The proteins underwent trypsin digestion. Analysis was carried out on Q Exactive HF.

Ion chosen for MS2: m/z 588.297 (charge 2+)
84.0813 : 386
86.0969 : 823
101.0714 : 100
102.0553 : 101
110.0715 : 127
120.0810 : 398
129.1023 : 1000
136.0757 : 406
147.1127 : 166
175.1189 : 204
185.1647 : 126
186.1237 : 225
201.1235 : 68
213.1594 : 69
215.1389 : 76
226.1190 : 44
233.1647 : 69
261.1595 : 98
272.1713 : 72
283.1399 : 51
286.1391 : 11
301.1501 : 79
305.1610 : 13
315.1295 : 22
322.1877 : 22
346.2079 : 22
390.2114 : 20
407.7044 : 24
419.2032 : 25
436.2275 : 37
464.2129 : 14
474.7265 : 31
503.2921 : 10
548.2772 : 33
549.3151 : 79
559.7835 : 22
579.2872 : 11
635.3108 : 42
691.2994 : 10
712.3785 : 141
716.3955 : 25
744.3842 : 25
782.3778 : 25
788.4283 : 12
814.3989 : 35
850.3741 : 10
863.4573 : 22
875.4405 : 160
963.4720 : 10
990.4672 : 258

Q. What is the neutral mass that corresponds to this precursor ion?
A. First m/z − 1.00728, then × 2: 1174.579 Da.

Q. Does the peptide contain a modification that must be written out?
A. Modifications to report: none.

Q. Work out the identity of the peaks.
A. y1 (175.12) | y2 (322.19) | y3 (436.23) | y4 (549.32) | y5 (712.38) | y6 (875.44) | y7 (990.47) | y8^2+ (559.78) | b2 (186.12) | b3 (301.15) | b4 (464.21) | y2-17 (305.16) | y3-17 (419.20) | b3-18 (283.14) | precursor-18^2+ (579.29) | immonium K-17 (84.08) | immonium L/I (86.10) | immonium F (120.08) | immonium Y (136.08)

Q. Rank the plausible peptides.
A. GKDYYLNFR (confidence 99%)

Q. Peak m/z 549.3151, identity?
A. The peak at m/z 549.3151 comes from y4, that is, the last 4 residues (LNFR), charge 1+.